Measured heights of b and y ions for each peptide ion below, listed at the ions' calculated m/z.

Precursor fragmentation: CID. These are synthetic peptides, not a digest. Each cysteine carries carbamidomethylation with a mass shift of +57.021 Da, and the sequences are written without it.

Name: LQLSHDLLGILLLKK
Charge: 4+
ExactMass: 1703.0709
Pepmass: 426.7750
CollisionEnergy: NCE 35
masses: [242.15, 501.38, 531.00, 388.29, 563.38, 307.73, 614.46, 392.79, 449.33, 631.91, 505.87, 675.43, 977.54, 545.82, 251.19, 347.68, 602.36, 355.23, 290.17, 243.19, 784.57, 275.21, 1090.63, 404.22, 364.28, 147.11, 520.00, 694.35, 807.44, 460.76, 658.90, 130.10, 727.54, 194.65, 731.97, 897.65, 421.61, 920.52, 1203.71, 337.58, 715.44, 442.27, 1010.73, 779.49, 1316.79, 138.11, 262.19, 205.49, 1125.76]
heights: [999, 880, 698, 597, 513, 374, 354, 337, 329, 315, 249, 246, 224, 219, 177, 163, 150, 133, 127, 126, 99, 91, 76, 60, 59, 56, 43, 40, 40, 40, 36, 32, 21, 20, 14, 13, 11, 11, 11, 8, 7, 6, 4, 3, 3, 2, 2, 2, 1]
ion: ["b2", "y4", "y14^3", "y3", "y10^2", "y5^2", "y5", "y7^2", "y8^2", "y11^2", "y9^2", "y12^2", "b9", "b10^2", "y4^2", "b6^2", "b11^2", "b3", "b5^2", "y6^3", "y7", "y2", "b10", "b7^2", "y6^2", "y1", "b14^3", "b6", "b7", "b8^2", "b12^2", "y3^3", "y6", "y3^2", "y13^2", "y8", "y11^3", "b8", "b11", "y9^3", "b13^2", "b4", "y9", "b14^2", "b12", "y2^2", "y7^3", "y5^3", "y10"]

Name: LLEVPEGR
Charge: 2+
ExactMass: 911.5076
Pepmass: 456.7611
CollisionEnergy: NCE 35
masses: [686.35, 227.18, 356.22, 557.30, 232.14, 229.62, 343.68, 400.22, 799.43, 175.12, 361.18, 681.38, 552.34, 738.40, 279.16, 458.24]
heights: [999, 536, 386, 337, 238, 84, 40, 31, 27, 21, 14, 14, 5, 2, 1, 1]
ion: ["y6", "b2", "b3", "y5", "y2", "y4^2", "y6^2", "y7^2", "y7", "y1", "y3", "b6", "b5", "b7", "y5^2", "y4"]

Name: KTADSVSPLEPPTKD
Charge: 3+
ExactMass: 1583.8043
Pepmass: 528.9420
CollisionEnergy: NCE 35
masses: [448.74, 557.29, 514.77, 689.35, 279.15, 492.26, 726.39, 602.31, 1028.53, 686.34, 662.34, 450.25, 896.47, 345.18, 460.24, 899.48, 393.70, 563.29, 728.86, 262.14, 799.42, 343.67, 503.25, 983.50, 230.62, 363.19, 301.66, 416.21, 585.31, 611.82, 678.34, 400.21, 786.40, 541.79, 252.13, 182.10, 1323.68, 1169.60, 151.10, 1222.63]
heights: [999, 895, 606, 467, 383, 287, 246, 235, 197, 188, 180, 115, 108, 103, 93, 81, 57, 54, 49, 44, 40, 30, 28, 20, 19, 17, 16, 15, 9, 9, 8, 5, 4, 3, 3, 1, 1, 1, 1, 1]
ion: ["y8^2", "y5", "b10^2", "b7", "y5^2", "y9^2", "b14^2", "b6", "b10", "y6", "b13^2", "b9^2", "y8", "b7^2", "y4", "b9", "b8^2", "b11^2", "y14^2", "y2", "y7", "y6^2", "b5", "y9", "y4^2", "y3", "b6^2", "b4", "y11^2", "b12^2", "y13^2", "y7^2", "b8", "y10^2", "b5^2", "y3^2", "b13", "y11", "b3^2", "b12"]

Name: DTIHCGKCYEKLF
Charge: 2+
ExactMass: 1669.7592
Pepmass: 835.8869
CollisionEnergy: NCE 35
masses: [753.35, 696.81, 778.37, 671.31, 1264.51, 1204.55, 632.76, 467.22, 812.37, 627.26, 1044.52, 1135.47, 407.27, 1341.61, 859.40, 727.85, 699.37, 684.28, 536.31, 1392.60, 602.78, 987.50, 972.40, 279.17, 568.24, 330.17, 494.25, 1454.69, 430.20, 1505.69]
heights: [999, 243, 187, 114, 113, 75, 60, 58, 51, 41, 40, 38, 31, 26, 24, 20, 20, 19, 14, 12, 10, 9, 7, 4, 3, 2, 2, 1, 1, 1]
ion: ["b12^2", "b11^2", "y12^2", "y10^2", "b10", "y9", "b10^2", "b4", "b7", "b5", "y8", "b9", "y3", "y10", "y6", "y11^2", "y5", "b6", "y4", "b11", "y9^2", "y7", "b8", "y2", "b9^2", "b3", "y7^2", "y11", "y6^2", "b12"]

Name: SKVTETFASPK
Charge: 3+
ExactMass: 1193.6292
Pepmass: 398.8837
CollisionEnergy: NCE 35
masses: [325.68, 549.30, 323.67, 524.77, 390.20, 275.16, 545.29, 331.20, 646.34, 650.35, 244.17, 476.24, 273.15, 216.13, 432.73, 402.23, 490.26, 315.20, 201.62, 416.25, 147.11, 440.72, 554.31, 793.41, 166.10, 158.10, 779.39, 864.45]
heights: [999, 955, 888, 843, 810, 731, 556, 451, 376, 351, 316, 308, 292, 280, 271, 208, 206, 186, 167, 133, 125, 90, 73, 52, 27, 19, 9, 4]
ion: ["y6^2", "y5", "b6^2", "b10^2", "y7^2", "y5^2", "b5", "y3", "b6", "y6", "y2", "b9^2", "b5^2", "b2", "b8^2", "y4", "y9^2", "b3", "y4^2", "b4", "y1", "y8^2", "y10^2", "b7", "y3^2", "b3^2", "y7", "b8"]

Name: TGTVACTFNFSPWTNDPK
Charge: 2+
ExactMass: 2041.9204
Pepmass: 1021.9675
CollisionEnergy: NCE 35
masses: [944.45, 857.42, 1799.77, 1205.56, 1099.49, 1091.52, 1352.63, 1613.71, 1453.67, 1186.52, 1684.74, 574.28, 842.87, 952.42, 1469.65, 838.38, 760.36, 1570.70, 892.41, 359.19, 473.24, 942.93, 1783.81, 590.26, 430.23, 807.36, 691.31, 971.44, 727.34, 603.28, 1283.57, 546.26, 1896.82]
heights: [999, 858, 357, 352, 278, 263, 229, 225, 216, 165, 155, 95, 80, 67, 51, 49, 43, 40, 37, 37, 35, 31, 26, 22, 21, 20, 20, 12, 6, 6, 5, 3, 2]
ion: ["y8", "y7", "b16", "y10", "b10", "y9", "y11", "y13", "y12", "b11", "y14", "y5", "y14^2", "b9", "b13", "b8", "y6", "b14", "y15^2", "y3", "y4", "y16^2", "y15", "b6", "b5", "y13^2", "b7", "y17^2", "y12^2", "y10^2", "b12", "y9^2", "b17"]

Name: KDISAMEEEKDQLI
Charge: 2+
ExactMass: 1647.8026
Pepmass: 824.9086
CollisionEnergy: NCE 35
masses: [759.36, 745.41, 702.82, 703.35, 1033.45, 775.37, 1003.49, 646.32, 1161.55, 904.41, 1276.57, 638.79, 1134.53, 515.28, 357.21, 874.45, 616.37, 1292.60, 1405.69, 1205.57, 1520.71, 244.13, 1404.63, 444.25, 581.28, 373.24, 488.27, 245.19, 502.25, 567.77, 603.29, 388.19, 517.23, 1517.72]
heights: [999, 413, 287, 287, 275, 255, 216, 208, 195, 191, 146, 141, 135, 119, 117, 108, 107, 98, 89, 69, 64, 52, 47, 32, 26, 21, 17, 12, 11, 11, 6, 5, 4, 4]
ion: ["b13^2", "y6", "b12^2", "y12^2", "b9", "b7", "y8", "b6", "b10", "b8", "b11", "b11^2", "y9", "b5", "b3", "y7", "y5", "y11", "y12", "y10", "y13", "b2", "b12", "b4", "b10^2", "y3", "y4", "y2", "y8^2", "y9^2", "y10^2", "b7^2", "b9^2", "b13"]

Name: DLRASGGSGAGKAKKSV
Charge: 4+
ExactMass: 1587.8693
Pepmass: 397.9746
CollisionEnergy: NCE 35
masses: [454.26, 523.80, 423.26, 491.95, 311.52, 330.53, 330.72, 466.78, 495.29, 372.69, 349.54, 272.15, 456.26, 378.55, 359.23, 385.22, 543.29, 282.51, 567.32, 228.63, 229.12, 657.33, 600.31, 462.26, 300.66, 329.17, 532.35, 193.11, 263.50, 333.21, 205.12, 376.86, 461.31, 602.84, 353.18, 266.68, 744.36, 465.23, 529.27, 717.46, 628.84, 801.38, 401.20, 118.09, 231.16, 402.23, 167.11, 660.44, 929.44, 872.42, 692.89, 220.82, 736.40, 788.50, 178.12, 932.55]
heights: [999, 754, 431, 357, 242, 198, 198, 198, 197, 189, 171, 159, 156, 151, 135, 115, 104, 93, 93, 92, 92, 71, 66, 55, 54, 49, 41, 37, 36, 24, 24, 23, 20, 19, 17, 15, 14, 13, 10, 6, 6, 5, 5, 4, 3, 3, 3, 3, 2, 1, 1, 1, 1, 1, 1, 1]
ion: ["y15^3", "y12^2", "y9^2", "y16^3", "y10^3", "y11^3", "y6^2", "y10^2", "y11^2", "b8^2", "y12^3", "b5^2", "b4", "y13^3", "y7^2", "b3", "b5", "y9^3", "y13^2", "b4^2", "b2", "b7", "b6", "b15^3", "b6^2", "b7^2", "y5", "b3^2", "y8^3", "y3", "y2", "b13^3", "y4", "y14^2", "b12^3", "y5^2", "b8", "b11^2", "b12^2", "y7", "b14^2", "b9", "b9^2", "y1", "y4^2", "y14^3", "y3^2", "y6", "b11", "b10", "b15^2", "y6^3", "b16^2", "y8", "y5^3", "y10"]

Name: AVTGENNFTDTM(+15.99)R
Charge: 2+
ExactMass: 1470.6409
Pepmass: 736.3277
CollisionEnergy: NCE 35
masses: [651.27, 639.28, 1014.43, 786.35, 538.23, 900.39, 1200.49, 423.20, 833.38, 1301.54, 1049.45, 686.31, 934.43, 600.75, 1143.47, 572.24, 572.27, 458.22, 700.81, 322.15, 272.16, 1150.50, 1297.54, 507.72, 329.18, 450.70]
heights: [999, 351, 248, 202, 193, 162, 123, 112, 93, 76, 73, 57, 56, 55, 47, 42, 42, 37, 28, 23, 23, 19, 18, 7, 6, 1]
ion: ["y11^2", "y5", "y8", "y6", "y4", "y7", "y10", "y3", "b8", "y11", "b10", "b7", "b9", "y10^2", "y9", "y9^2", "b6", "b5", "y12^2", "y2", "b3", "b11", "b12", "y8^2", "b4", "y7^2"]

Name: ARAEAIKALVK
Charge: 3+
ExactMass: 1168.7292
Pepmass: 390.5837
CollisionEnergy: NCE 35
masses: [612.35, 499.26, 371.76, 430.30, 428.23, 558.40, 147.11, 462.78, 512.32, 406.24, 279.70, 740.44, 359.27, 246.18, 471.80, 336.24, 299.18, 228.15, 370.72, 671.48, 250.13, 742.52, 306.68, 811.48, 215.65, 549.85, 214.62, 924.56, 436.28]
heights: [999, 578, 473, 464, 313, 297, 225, 206, 179, 147, 129, 96, 91, 87, 63, 56, 52, 50, 45, 17, 12, 11, 10, 10, 6, 5, 3, 2, 1]
ion: ["b6", "b5", "y7^2", "y4", "b4", "y5", "y1", "b9^2", "b10^2", "b8^2", "y5^2", "b7", "y3", "y2", "y9^2", "y6^2", "b3", "b2", "b7^2", "y6", "b5^2", "y7", "b6^2", "b8", "y4^2", "y10^2", "b4^2", "b9", "y8^2"]

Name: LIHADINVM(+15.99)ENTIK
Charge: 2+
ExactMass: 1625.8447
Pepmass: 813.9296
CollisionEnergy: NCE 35
masses: [700.85, 1263.62, 1192.59, 964.48, 364.23, 663.38, 1077.56, 550.30, 751.37, 876.49, 757.39, 435.27, 850.43, 777.43, 1152.57, 604.33, 684.33, 1023.53, 475.29, 1400.68, 1266.61, 1480.75, 1367.66, 361.24, 740.88, 632.32, 260.20, 633.81, 539.28, 596.80, 576.79, 512.27, 425.72, 482.74, 389.22, 1513.77, 227.18]
heights: [999, 210, 207, 187, 111, 103, 101, 89, 73, 67, 55, 51, 44, 43, 31, 31, 29, 29, 29, 21, 17, 16, 14, 11, 9, 7, 5, 5, 4, 4, 2, 2, 1, 1, 1, 1, 1]
ion: ["y12^2", "y11", "y10", "y8", "b3", "b6", "y9", "b5", "y6", "b8", "y13^2", "b4", "y7", "b7", "b10", "y5", "b12^2", "b9", "y4", "y12", "b11", "b13", "b12", "y3", "b13^2", "y11^2", "y2", "b11^2", "y9^2", "y10^2", "b10^2", "b9^2", "y7^2", "y8^2", "b7^2", "y13", "b2"]

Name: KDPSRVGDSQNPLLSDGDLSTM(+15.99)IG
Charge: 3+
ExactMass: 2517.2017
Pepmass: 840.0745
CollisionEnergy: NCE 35
masses: [1165.55, 754.40, 997.99, 809.37, 1092.03, 592.79, 697.85, 1011.43, 1041.51, 941.45, 1138.05, 855.43, 855.43, 797.91, 1124.51, 740.40, 752.35, 1334.65, 942.46, 924.40, 535.76, 428.21, 428.22, 584.32, 524.24, 336.16, 437.21, 683.38, 637.32, 1448.69, 1195.56, 641.31, 1070.52, 341.18, 1046.00, 342.20, 1663.78, 1184.57, 1237.60, 1394.70, 1089.52, 244.13, 292.66, 1507.79, 1835.83, 1281.62, 1709.85, 1594.82, 1576.75, 1778.81]
heights: [999, 509, 237, 213, 198, 164, 148, 140, 137, 95, 81, 74, 74, 69, 60, 49, 47, 45, 39, 35, 32, 28, 28, 27, 25, 25, 23, 20, 17, 16, 15, 15, 13, 11, 10, 8, 6, 6, 6, 5, 4, 3, 2, 1, 1, 1, 1, 1, 1, 1]
ion: ["b22^2", "b14^2", "b19^2", "y8", "b21^2", "b11^2", "b13^2", "y10", "b20^2", "b18^2", "y22^2", "b16^2", "b8", "b15^2", "y11", "b7", "y7", "y13", "b9", "y9", "b10^2", "b4", "b8^2", "b5", "y5", "y3", "y4", "b6", "y6", "y14", "y23^2", "b12^2", "b10", "b3", "y20^2", "b6^2", "y16", "b11", "y12", "b13", "y21^2", "b2", "b5^2", "b14", "y18", "b12", "b16", "b15", "y15", "y17"]

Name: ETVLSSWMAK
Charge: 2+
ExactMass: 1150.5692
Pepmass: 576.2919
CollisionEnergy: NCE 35
masses: [709.33, 622.30, 822.42, 921.49, 535.27, 443.25, 461.25, 349.19, 330.17, 218.15, 411.71, 1005.47, 530.28, 231.10, 934.43, 311.65, 617.31, 803.39, 511.77, 1022.53, 355.17]
heights: [999, 478, 419, 118, 111, 78, 76, 72, 72, 52, 30, 30, 29, 24, 20, 13, 11, 9, 7, 4, 2]
ion: ["y6", "y5", "y7", "y8", "y4", "b4", "y8^2", "y3", "b3", "y2", "y7^2", "b9", "b5", "b2", "b8", "y5^2", "b6", "b7", "y9^2", "y9", "y6^2"]

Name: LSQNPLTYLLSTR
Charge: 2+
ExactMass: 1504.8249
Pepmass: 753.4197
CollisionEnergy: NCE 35
masses: [1063.61, 589.33, 589.37, 653.36, 363.20, 1177.66, 476.28, 853.48, 1143.64, 696.88, 443.22, 966.56, 1030.56, 917.47, 540.28, 532.31, 276.17, 1230.67, 427.24, 1331.72, 329.18, 1305.72, 1392.75, 752.43]
heights: [999, 370, 370, 360, 333, 327, 302, 271, 249, 215, 203, 153, 150, 102, 68, 58, 55, 42, 32, 30, 27, 26, 9, 4]
ion: ["y9", "y10^2", "y5", "b6", "y3", "y10", "y4", "y7", "b10", "y12^2", "b4", "y8", "b9", "b8", "b5", "y9^2", "y2", "b11", "y7^2", "b12", "b3", "y11", "y12", "y6"]